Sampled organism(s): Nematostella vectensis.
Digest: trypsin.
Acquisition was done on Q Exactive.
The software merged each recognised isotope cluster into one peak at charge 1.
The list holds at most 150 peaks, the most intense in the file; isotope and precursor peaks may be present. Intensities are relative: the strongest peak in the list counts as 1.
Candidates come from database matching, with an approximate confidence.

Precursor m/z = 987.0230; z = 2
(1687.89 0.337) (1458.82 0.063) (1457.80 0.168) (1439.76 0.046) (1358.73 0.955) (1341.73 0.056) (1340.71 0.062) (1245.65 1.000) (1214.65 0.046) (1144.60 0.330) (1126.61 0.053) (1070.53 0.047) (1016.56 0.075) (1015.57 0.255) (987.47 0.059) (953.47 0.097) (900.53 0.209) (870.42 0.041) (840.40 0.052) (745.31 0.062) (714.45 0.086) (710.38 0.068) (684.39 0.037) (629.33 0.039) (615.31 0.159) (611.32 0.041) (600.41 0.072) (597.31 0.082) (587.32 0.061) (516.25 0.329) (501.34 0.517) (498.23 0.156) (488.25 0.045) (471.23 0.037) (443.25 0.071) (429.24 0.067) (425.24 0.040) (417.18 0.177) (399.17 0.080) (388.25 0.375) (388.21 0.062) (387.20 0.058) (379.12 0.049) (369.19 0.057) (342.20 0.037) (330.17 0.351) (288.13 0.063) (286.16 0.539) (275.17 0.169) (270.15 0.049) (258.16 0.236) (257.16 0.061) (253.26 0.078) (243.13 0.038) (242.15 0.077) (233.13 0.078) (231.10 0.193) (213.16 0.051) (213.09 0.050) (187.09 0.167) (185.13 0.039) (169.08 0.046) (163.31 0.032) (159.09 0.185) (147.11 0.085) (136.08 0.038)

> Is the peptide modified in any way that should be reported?
No modifications to list.

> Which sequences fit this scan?
#1 VWTEVLTEDWNVLLQK [high, 99%]

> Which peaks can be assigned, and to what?
147.11 = y1, 159.09 = W immonium, 213.09 = int TE-H2O, 213.16 = int VL, 231.10 = int TE, 242.15 = int LQ, 257.16 = y2-H2O, 258.16 = a2, 275.17 = y2, 286.16 = b2, 288.13 = int WT, 330.17 = int TEV, 342.20 = int EVL, 369.19 = b3-H2O, 387.20 = b3, 388.25 = y3, 399.17 = int WTE-H2O, 417.18 = int WTE, 443.25 = int TEVL, 488.25 = a4, 498.23 = b4-H2O, 501.34 = y4, 516.25 = b4, 597.31 = b5-H2O, 600.41 = y5, 615.31 = b5, 710.38 = b6-H2O, 714.45 = y6, 900.53 = y7, 1015.57 = y8, 1126.61 = y9-H2O, 1144.60 = y9, 1245.65 = y10, 1340.71 = y11-H2O, 1341.73 = y11-H2O isotope, 1358.73 = y11, 1457.80 = y12, 1687.89 = y14

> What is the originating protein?
Neurexin-4 (NEMVEDRAFT_v1g240263, A7RRW5), residues 500 to 515.

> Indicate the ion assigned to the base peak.
Peak m/z 1245.65 -> y10: the last 10 residues (TEDWNVLLQK), charge 1+.

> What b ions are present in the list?
b2, b3, b4 and b5.